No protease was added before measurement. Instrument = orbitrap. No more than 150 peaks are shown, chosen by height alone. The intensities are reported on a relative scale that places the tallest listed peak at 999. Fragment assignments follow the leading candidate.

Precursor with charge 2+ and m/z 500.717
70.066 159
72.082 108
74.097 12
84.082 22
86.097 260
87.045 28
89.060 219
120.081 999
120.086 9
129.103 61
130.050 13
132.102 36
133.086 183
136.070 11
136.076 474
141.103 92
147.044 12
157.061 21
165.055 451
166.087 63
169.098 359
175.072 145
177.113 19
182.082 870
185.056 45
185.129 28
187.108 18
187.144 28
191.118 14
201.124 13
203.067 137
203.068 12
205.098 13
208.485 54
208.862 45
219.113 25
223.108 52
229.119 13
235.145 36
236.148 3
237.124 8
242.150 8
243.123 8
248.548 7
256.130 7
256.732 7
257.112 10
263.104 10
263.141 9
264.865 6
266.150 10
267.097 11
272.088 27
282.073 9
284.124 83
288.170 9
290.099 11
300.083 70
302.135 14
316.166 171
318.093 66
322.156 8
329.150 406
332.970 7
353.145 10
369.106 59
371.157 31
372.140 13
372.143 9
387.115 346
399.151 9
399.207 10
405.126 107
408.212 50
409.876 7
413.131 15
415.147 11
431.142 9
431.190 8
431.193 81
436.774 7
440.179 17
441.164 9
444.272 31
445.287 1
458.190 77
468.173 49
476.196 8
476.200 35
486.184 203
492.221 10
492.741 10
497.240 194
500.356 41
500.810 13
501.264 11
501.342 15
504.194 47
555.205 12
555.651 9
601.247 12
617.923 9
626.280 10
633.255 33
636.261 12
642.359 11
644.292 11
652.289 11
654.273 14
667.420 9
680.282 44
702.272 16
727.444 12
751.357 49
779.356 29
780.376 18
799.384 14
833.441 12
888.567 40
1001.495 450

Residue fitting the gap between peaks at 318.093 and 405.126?
The gap is 87.033, which matches serine (S), residue mass 87.032.

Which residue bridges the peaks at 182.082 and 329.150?
With a residue mass of 147.068, phenylalanine (F) matches the gap of 147.068.

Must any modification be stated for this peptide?
None to report.

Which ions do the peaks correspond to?
ion	m/z
immonium P	70.066
immonium V	72.082
immonium F	120.081
immonium Y	136.076
internal PA-CO	141.103
internal PA	169.098
a2	175.072
y1	182.082
b2-H2O	185.056
internal SV	187.108
internal AF-CO	191.118
b2	203.067
internal AF	219.113
internal DSV-H2O	284.124
a3	290.099
b3-H2O	300.083
internal DSV	302.135
internal PAF	316.166
b3	318.093
y2	329.150
b4-H2O	387.115
b4	405.126
a5	476.200
b5-H2O	486.184
y4	497.240
b5	504.194
b6	601.247
b7-H2O	654.273

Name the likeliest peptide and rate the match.
#1 DSDSVPAFY | 0.99

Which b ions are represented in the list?
b2, b3, b4, b5 and b6.

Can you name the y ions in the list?
y1, y2 and y4.

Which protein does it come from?
Cyclin-dependent kinase inhibitor 1C (CDKN1C, P49918), residues 83 to 91.